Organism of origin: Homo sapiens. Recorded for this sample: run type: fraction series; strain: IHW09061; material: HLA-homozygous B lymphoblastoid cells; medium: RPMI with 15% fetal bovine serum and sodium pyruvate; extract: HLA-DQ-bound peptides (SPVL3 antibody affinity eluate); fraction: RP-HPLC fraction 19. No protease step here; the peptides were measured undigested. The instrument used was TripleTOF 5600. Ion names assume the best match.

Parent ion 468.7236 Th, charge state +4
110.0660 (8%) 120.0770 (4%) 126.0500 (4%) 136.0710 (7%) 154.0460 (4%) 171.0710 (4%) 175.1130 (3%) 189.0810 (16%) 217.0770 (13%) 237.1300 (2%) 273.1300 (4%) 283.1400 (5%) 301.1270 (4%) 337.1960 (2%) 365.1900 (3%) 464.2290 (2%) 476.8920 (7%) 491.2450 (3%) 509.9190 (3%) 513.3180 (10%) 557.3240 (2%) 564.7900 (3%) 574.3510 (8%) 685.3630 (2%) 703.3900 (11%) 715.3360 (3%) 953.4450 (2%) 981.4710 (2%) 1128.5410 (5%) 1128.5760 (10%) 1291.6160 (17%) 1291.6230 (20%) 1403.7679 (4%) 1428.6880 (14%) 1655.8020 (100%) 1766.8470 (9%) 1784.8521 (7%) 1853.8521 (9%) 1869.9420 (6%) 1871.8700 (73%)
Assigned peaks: 175.1130 (y1 +R); 574.3510 (y5); 703.3900 (y6 +E); 981.4710 (y8 +YD); 491.2450 (y8++); 1128.5410 (y9 +F); 564.7900 (y9++); 1291.6160 (y10 +Y); 1428.6880 (y11 +H); 476.8920 (y11+++); 509.9190 (y12+++ +V); 1655.8020 (y14 +GA); 1784.8521 (y15 +E); 217.0770 (b2 +SE); 557.3240 (y5-NH3); 685.3630 (y6-H2O); 1766.8470 (y15-H2O); 189.0810 (a2); 464.2290 (precursor-H2O++++); 1871.8700 (precursor); 301.1270 (int(HY)); 365.1900 (int(GAVH))
Proposed peptides: {"SEGAVHYFYDESGVRR": 0.99}
Chemical formula: C82H118N24O27
Error: +2.9 ppm
Bond coverage: 10 of 15
Protein match: Pecanex-like protein 3 (PCNX3, Q9H6A9)
Order not shown by the fragments: G3-A4, Y9-D10, S12-R15